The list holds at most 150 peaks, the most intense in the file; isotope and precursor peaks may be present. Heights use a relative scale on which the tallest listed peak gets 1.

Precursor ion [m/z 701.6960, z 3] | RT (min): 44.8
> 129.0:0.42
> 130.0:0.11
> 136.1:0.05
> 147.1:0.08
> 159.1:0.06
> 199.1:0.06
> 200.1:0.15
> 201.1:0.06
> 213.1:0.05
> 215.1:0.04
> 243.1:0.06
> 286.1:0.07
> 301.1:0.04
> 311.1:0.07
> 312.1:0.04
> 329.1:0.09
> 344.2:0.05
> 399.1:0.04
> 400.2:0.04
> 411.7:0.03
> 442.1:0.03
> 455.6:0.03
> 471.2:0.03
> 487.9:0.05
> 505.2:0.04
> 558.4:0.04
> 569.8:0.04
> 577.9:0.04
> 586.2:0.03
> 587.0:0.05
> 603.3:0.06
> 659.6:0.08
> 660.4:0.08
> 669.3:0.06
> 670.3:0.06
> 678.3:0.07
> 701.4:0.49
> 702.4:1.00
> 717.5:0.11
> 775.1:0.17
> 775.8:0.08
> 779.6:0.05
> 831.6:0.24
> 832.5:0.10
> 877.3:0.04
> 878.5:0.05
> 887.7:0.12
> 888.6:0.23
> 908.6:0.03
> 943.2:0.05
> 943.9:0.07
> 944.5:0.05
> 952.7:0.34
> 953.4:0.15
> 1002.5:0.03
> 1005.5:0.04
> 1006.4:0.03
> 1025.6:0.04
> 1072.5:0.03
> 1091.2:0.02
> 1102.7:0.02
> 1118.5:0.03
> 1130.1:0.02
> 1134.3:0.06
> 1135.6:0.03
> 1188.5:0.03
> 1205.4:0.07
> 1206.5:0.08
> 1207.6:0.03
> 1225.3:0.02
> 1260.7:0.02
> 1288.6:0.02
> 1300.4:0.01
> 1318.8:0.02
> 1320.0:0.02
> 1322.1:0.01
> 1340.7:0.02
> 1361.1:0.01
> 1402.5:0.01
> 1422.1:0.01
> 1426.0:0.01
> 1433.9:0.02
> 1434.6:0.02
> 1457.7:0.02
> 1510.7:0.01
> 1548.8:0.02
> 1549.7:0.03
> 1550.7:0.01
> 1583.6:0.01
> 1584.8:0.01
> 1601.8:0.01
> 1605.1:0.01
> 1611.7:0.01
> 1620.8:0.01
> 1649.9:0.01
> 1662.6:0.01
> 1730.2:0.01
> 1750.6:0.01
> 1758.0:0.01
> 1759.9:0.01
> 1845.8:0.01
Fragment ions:
ion	m/z
y1-H2O	129.0
y1	147.1
b2	200.1
a3	301.1
b3-H2O	311.1
b3	329.1
b4	442.1
y5	505.2
y11++	603.3
b6	670.3
y18+++	678.3
y13++	717.5
y14++	775.1
y15++	831.6
y17++	952.7
y9	1005.5
y11-NH3	1188.5
y11	1205.4
y12	1318.8
y13	1433.9
y14	1548.8
ID: AKELIDDIAEQSERGPGFK (very strong)
Elemental formula: C91H147N25O32
Theoretical neutral mass: 2102.0644 Da
Precursor error: +0.8 ppm
Matched intensity: 33%
Bond coverage: 11 of 18
From protein: RNA helicase (ddx43.L, A0A8J1KNZ3)
Location: 148-166
Taxon: Xenopus laevis
Precursor neutral mass: 2102.066 Da
Order taken from the database: A9-E10, Q11-R14, G15-F18

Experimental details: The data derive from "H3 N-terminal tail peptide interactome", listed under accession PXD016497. Derived from Xenopus laevis. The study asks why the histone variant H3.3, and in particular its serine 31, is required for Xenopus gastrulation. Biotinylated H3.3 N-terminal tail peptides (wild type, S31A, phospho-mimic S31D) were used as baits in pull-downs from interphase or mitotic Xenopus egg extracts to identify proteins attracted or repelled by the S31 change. Recorded for this sample: material: egg extract; extract: biotinylated H3.3 N-terminal tail peptide pull-down, streptavidin beads. Protease used: trypsin. The spectra come from Orbitrap Fusion, and fragmentation was by HCD. Expect fragment mass errors of up to 0.5 m/z.